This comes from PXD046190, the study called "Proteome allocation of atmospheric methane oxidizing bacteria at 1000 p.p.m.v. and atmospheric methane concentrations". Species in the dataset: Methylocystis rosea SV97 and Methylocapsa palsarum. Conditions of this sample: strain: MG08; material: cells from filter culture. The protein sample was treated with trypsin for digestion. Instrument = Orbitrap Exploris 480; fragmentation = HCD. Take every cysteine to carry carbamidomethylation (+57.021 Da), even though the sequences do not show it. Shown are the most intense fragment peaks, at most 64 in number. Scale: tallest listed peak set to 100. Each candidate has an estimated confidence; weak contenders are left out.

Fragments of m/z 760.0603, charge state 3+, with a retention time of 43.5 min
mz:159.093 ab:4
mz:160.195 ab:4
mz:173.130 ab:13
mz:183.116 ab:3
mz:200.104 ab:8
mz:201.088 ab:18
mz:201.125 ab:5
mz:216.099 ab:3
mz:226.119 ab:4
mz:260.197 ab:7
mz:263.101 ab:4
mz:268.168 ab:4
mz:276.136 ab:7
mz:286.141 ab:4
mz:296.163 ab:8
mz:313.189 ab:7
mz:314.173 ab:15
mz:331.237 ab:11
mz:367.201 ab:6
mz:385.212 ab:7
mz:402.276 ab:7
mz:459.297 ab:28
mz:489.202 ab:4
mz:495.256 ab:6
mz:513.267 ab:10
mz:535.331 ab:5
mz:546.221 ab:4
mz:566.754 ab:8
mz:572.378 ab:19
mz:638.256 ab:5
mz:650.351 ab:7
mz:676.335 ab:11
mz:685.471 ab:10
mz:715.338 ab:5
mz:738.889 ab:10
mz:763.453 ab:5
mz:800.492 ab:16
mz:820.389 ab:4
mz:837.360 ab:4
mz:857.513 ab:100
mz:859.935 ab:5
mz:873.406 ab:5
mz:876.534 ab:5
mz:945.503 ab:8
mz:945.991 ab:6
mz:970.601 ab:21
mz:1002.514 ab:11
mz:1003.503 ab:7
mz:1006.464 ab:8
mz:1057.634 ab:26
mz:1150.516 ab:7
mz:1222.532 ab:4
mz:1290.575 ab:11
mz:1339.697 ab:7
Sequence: EAIAQYGSADSGASLGDILGAALK
Est. probability: 0.99
PTMs: none; Share of listed intensity explained: 75%; Backbone bonds with an ion: 18 of 23; Neutral mass: 2277.159 Da; Residues whose order the peaks leave open: E1-A2, G7-S8, A9-D10, S11-G12, L23-K24
Fragment ions: 173.13 internal SL-CO; 200.10 internal AQ; 201.09 b(2); 201.13 internal SL; 216.10 internal GSA; 260.20 y(2); 286.14 internal LGD; 296.16 b(3)-H2O; 313.19 internal IAQ; 314.17 b(3); 331.24 y(3); 367.20 b(4)-H2O; 385.21 b(4); 402.28 y(4); 459.30 y(5); 495.26 b(5)-H2O; 513.27 b(5); 572.38 y(6); 676.34 b(6); 685.47 y(7); 715.34 b(7)-H2O; 800.49 y(8); 820.39 b(8); 857.51 y(9); 873.41 b(9)-H2O; 970.60 y(10); 1006.46 b(10); 1057.63 y(11); 1150.52 b(12); 1290.58 b(14)-H2O